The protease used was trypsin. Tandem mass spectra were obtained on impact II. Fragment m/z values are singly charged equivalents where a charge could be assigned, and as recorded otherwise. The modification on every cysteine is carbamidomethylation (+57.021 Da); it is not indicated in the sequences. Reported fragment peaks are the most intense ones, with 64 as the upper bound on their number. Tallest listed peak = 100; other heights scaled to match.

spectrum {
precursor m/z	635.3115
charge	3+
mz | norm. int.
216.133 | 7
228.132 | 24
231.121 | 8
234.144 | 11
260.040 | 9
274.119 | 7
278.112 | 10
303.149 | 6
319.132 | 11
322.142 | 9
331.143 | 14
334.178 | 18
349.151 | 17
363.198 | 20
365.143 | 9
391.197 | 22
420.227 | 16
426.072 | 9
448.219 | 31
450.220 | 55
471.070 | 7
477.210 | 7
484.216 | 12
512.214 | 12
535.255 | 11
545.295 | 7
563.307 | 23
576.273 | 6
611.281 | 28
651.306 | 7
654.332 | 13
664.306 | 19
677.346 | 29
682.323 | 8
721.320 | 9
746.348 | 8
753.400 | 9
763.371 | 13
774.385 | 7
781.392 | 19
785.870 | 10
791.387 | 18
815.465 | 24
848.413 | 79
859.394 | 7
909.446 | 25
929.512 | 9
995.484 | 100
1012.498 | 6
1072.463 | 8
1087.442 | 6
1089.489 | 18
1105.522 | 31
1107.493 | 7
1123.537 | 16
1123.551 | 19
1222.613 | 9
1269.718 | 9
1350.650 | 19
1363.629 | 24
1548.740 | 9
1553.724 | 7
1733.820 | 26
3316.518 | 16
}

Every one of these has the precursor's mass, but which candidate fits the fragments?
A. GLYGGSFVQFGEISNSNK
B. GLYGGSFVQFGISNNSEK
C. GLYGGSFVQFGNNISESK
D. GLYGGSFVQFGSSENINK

C: GLYGGSFVQFGNNISESK.

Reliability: almost certain, 99%
Matched peaks:
y2-H2O 216.13
internal VQ 228.13
y2 234.14
internal YGG 278.11
b3 334.18
internal GGSF 349.15
internal YGGS 365.14
b4 391.20
a5 420.23
b5 448.22
y4 450.22
b6 535.26
y5-H2O 545.30
y5 563.31
b7-H2O 664.31
y6 677.35
b7 682.32
b8-H2O 763.37
b8 781.39
y15^2 785.87
y7 791.39
y8 848.41
b9 909.45
y9 995.48
y10-H2O 1105.52
y10 1123.54
y11 1222.61
y15-NH3 1553.72
y16 1733.82